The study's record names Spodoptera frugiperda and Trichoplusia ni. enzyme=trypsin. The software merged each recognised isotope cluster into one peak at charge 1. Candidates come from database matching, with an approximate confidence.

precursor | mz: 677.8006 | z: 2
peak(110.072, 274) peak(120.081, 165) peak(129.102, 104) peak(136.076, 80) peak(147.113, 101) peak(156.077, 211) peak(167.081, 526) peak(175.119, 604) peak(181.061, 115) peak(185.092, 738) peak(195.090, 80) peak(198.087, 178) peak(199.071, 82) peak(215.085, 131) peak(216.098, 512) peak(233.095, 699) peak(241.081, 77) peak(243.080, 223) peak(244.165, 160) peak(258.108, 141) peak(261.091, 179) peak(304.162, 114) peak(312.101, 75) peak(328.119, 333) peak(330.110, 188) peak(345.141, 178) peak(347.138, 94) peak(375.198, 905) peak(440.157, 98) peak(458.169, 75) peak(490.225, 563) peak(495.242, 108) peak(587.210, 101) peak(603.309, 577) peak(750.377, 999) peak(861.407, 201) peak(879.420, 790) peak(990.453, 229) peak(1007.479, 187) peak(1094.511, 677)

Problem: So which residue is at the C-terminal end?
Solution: Arginine, written R.

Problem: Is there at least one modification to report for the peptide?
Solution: Nope.

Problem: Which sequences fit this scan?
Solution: EMSQEFLDAER 99%

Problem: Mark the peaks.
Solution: Imm-F 120.081, y1 175.119, internal SQ-H2O 198.087, internal SQ 216.098, a2 233.095, b2-H2O 243.080, internal QE 258.108, b2 261.091, y2 304.162, b3-H2O 330.110, internal SQE 345.141, internal MSQ 347.138, y3 375.198, b4-H2O 458.169, y4 490.225, y8-H2O(2+) 495.242, b5-H2O 587.210, y5 603.309, y6 750.377, y7-H2O 861.407, y7 879.420, y8-NH3 990.453, y8 1007.479, y9 1094.511

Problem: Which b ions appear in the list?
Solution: b2.